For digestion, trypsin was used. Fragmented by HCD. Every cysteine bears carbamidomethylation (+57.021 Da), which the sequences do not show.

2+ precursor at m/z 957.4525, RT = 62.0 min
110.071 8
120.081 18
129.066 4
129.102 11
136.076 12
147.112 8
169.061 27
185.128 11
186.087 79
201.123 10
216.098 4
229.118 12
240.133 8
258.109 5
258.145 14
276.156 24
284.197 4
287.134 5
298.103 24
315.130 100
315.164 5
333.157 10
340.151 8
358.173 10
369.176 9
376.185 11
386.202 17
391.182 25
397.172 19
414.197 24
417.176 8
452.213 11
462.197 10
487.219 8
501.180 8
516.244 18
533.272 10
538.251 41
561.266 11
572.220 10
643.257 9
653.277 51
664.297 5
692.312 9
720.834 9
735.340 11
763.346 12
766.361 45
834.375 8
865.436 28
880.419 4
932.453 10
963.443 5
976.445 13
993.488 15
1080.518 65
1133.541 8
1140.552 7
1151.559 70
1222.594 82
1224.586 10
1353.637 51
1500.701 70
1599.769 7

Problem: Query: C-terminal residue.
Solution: Lysine, written K.

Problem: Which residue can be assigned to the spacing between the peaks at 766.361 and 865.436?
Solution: The residue matching the gap of 99.075 is valine (V), residue mass 99.068.

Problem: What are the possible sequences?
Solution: GQEVFMAASQVLDFDEK (prob. 99%)

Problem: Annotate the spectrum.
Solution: 120.081 Imm-F; 129.102 y1-18; 147.112 y1; 169.061 b2-17; 186.087 b2; 201.123 internal EV-28; 216.098 internal SQ; 229.118 internal EV; 258.109 internal QE; 258.145 y2-18; 276.156 y2; 287.134 a3; 298.103 b3-17; 315.130 b3; 315.164 internal SQV; 358.173 internal AASQ; 376.185 internal EVF; 386.202 a4; 391.182 y3; 397.172 b4-17; 414.197 b4; 533.272 a5; 538.251 y4; 561.266 b5; 653.277 y5; 692.312 b6; 763.346 b7; 766.361 y6; 834.375 b8; 865.436 y7; 993.488 y8; 1080.518 y9; 1133.541 y10-18; 1151.559 y10; 1222.594 y11; 1353.637 y12; 1500.701 y13; 1599.769 y14

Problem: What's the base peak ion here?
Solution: The ion at m/z 315.130 is b3, corresponding to the first 3 residues (GQE), charge 1+.

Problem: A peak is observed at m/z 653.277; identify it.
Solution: Identity of m/z 653.277: y5 - the last 5 residues (DFDEK), charge 1+.